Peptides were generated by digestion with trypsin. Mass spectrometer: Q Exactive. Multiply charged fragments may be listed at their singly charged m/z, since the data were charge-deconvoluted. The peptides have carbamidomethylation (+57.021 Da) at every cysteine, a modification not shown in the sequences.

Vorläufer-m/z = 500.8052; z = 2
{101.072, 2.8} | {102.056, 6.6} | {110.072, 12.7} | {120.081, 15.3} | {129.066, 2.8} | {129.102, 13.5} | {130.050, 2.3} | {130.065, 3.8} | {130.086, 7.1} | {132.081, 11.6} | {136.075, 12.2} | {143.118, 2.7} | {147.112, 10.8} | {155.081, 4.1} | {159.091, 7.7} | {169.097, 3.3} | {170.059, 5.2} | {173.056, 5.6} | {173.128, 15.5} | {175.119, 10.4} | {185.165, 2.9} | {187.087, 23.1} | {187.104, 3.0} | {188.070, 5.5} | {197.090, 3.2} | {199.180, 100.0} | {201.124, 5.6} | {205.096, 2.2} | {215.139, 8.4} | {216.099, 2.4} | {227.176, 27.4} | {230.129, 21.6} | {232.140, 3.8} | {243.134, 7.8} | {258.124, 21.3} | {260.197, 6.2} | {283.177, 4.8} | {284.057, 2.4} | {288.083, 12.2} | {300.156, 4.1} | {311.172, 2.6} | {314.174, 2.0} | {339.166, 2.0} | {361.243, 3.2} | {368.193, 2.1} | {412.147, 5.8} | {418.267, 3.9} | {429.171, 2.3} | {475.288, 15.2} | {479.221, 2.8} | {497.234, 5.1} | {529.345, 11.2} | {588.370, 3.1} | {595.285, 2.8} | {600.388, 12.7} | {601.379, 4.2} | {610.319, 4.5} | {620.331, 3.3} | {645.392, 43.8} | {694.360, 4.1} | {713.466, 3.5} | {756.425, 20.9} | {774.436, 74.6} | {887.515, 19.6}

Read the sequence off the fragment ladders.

Neutral precursor mass: 999.596 Da, from m/z 500.8052 at charge 2+.

From the C-terminus, the y series, with water plus one proton (19.018) as its origin:
y1 147.112: +128.094 = K
y2 260.197: +113.085 = L/I
y3 361.243: +101.046 = T
y4 418.267: +57.024 = G
y5 475.288: +57.021 = G
y6 588.370: +113.082 = L/I
y7 645.392: +57.022 = G
y8 774.436: +129.044 = E
y9 887.515: +113.079 = L/I
Mass difference, last y ion to MH+: 113.09 = L/I

The assignment is LLEGLGGTLK, and calculation gives its mass as 999.596 Da. The mass differences alone cannot distinguish L from I.

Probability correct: 0.99
Labelled peaks:
102.056: Imm-E
129.102: y1-18
130.086: y1-17
147.112: y1
199.180: a2
215.139: int TL
216.099: int GGT
227.176: b2
243.134: int LE
260.197: y2
300.156: int LEG
361.243: y3
418.267: y4
475.288: y5
588.370: y6
645.392: y7
756.425: y8-18
774.436: y8
887.515: y9